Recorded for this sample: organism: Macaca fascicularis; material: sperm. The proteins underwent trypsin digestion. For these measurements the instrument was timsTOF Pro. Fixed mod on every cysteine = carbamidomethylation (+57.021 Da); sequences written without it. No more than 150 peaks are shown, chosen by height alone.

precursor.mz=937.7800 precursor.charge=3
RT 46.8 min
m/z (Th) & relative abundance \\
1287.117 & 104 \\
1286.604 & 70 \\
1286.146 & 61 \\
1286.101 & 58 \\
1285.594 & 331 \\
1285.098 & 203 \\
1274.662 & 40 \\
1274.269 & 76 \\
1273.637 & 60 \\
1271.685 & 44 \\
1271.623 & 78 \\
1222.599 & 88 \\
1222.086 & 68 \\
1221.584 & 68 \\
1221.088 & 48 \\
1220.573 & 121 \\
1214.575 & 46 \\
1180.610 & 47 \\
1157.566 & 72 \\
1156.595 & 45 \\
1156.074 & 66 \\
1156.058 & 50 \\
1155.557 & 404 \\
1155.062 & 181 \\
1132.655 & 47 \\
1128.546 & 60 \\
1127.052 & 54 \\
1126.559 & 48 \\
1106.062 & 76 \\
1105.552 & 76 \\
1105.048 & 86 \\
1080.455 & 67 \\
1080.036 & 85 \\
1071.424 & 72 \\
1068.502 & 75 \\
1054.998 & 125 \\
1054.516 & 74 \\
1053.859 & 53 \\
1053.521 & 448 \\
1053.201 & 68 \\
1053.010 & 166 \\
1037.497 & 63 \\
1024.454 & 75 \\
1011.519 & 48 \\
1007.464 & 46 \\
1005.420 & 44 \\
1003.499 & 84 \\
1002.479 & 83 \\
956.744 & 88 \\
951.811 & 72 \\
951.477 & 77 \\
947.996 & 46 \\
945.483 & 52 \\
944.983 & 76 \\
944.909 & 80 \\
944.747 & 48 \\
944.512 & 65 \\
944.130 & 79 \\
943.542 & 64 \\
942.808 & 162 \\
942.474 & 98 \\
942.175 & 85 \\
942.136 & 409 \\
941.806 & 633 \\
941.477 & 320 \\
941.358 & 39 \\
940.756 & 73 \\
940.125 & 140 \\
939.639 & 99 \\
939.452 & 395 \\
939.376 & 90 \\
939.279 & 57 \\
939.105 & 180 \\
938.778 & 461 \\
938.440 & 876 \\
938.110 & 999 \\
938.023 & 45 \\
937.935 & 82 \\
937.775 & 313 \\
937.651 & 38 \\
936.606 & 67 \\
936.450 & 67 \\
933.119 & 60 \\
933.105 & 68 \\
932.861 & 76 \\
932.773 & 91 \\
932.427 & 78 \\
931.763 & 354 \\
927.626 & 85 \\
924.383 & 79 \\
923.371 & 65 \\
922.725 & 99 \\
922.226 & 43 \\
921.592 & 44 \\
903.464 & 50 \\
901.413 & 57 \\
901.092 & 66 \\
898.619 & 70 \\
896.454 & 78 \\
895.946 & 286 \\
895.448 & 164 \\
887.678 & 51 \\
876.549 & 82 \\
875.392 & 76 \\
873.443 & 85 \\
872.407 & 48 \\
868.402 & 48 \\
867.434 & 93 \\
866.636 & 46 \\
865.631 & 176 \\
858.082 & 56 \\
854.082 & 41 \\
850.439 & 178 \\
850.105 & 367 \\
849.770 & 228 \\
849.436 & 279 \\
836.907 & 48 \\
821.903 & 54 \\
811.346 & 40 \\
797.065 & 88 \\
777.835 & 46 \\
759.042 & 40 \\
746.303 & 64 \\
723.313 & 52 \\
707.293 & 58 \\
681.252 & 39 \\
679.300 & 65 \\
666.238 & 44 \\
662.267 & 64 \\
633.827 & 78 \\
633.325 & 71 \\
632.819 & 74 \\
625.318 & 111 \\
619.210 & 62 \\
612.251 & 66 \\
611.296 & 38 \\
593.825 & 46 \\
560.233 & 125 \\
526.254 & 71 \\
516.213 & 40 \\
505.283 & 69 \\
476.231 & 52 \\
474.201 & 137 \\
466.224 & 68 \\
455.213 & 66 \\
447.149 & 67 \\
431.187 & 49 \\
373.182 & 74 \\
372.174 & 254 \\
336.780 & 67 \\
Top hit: LEEMGFTDVGPENKPVSLQETYEAK (90%)
PTMs: none | Monoisotopic mass: 2810.3320 Da | Precursor mass error: -4.9 ppm | Bonds covered: 12 of 24 | Measured neutral mass: 2810.318 Da | Order not fixed by the main ion series: L1-E2, G10-K14, P15-V16, S17-L18, Q19-E20, T21-K25
Peak assignments:
| m/z | ion |
|---|---|
| 372.174 | b3 |
| 447.149 | int EEMG |
| 526.254 | y9-NH3++ |
| 560.233 | b5 |
| 611.296 | y5 |
| 632.819 | y11++ |
| 633.325 | y11++ M+1 |
| 633.827 | y11++ M+2 |
| 707.293 | b6 |
| 723.313 | y6-NH3 |
| 868.402 | y7 |
| 872.407 | b16++ |
| 895.448 | y16++ |
| 895.946 | y16++ M+1 |
| 896.454 | y16++ M+2 |
| 923.371 | b8 |
| 931.763 | precursor-H2O+++ |
| 937.775 | precursor+++ |
| 938.110 | precursor+++ M+1 |
| 938.440 | precursor+++ M+2 |
| 938.778 | precursor+++ M+3 |
| 944.983 | y17++ |
| 945.483 | y17++ M+1 |
| 1002.479 | y18++ |
| 1053.010 | y19++ |
| 1068.502 | y9 |
| 1126.559 | y20++ |
| 1127.052 | y20++ M+1 |
| 1155.062 | y21++ |
| 1155.557 | y21++ M+1 |
| 1156.058 | y21++ M+2 |
| 1220.573 | y22++ |
| 1285.098 | y23++ |
| 1285.594 | y23++ M+1 |
| 1286.101 | y23++ M+2 |
| 1286.604 | y23++ M+3 |